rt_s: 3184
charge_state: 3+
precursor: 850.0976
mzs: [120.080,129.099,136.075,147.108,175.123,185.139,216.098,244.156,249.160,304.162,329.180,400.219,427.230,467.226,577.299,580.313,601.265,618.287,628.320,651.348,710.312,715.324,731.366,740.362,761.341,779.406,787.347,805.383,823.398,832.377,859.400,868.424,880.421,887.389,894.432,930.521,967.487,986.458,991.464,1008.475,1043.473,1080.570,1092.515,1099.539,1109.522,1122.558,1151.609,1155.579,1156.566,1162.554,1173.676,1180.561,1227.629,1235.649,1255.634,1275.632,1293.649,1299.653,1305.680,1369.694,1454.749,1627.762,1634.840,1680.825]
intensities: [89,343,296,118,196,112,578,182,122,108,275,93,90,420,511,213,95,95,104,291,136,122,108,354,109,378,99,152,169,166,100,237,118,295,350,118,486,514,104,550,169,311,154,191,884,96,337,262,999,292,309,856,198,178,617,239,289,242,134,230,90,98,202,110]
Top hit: YIN[Deamidated]GHSDVVLGVLATNDQAIYER [0.80]; or something else [0.20]
Neutral mass: 2547.271 Da
Fragment ions:
- Imm-Y, 136.08
- int TN, 216.10
- a2, 249.16
- y2, 304.16
- int LATN, 400.22
- y3, 467.23
- y4, 580.31
- b12(2+), 628.32
- y5, 651.35
- y6, 779.41
- a8, 859.40
- b8, 887.39
- y7, 894.43
- b9, 986.46
- y8, 1008.48
- b10, 1099.54
- y9, 1109.52
- b11, 1156.57
- y10-H2O, 1162.55
- y10, 1180.56
- b12, 1255.63
- y11-H2O, 1275.63
- y11, 1293.65

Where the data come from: The proteins were cleaved with trypsin.